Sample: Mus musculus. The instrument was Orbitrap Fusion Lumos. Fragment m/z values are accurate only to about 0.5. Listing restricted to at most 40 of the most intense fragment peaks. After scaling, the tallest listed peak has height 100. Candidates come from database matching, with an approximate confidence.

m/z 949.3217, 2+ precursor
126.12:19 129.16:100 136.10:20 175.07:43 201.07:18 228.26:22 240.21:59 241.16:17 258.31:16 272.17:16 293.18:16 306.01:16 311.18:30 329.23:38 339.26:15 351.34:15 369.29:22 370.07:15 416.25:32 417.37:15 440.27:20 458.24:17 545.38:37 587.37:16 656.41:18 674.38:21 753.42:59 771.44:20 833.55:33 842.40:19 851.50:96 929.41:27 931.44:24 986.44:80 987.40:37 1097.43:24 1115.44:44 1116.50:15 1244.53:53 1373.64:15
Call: EKAEEEGGS(+79.97)EEEGS(+79.97)DR [99%]
Modifications: phosphorylation on S9 and phosphorylation on S14
Molecular formula: C66H106N20O41P2
Theoretical neutral mass: 1896.6300 Da
Source protein: Neurofilament medium polypeptide (Nefm, P08553)
Residues: 707-722
Assignments:
ion	m/z
y1	175.07
b2-18	240.21
b2	258.31
y2-18	272.17
b3-18	311.18
b3	329.23
y4-98	416.25
b4-18	440.27
b4	458.24
y5-98	545.38
b5	587.37
y11^2	656.41
y6-98	674.38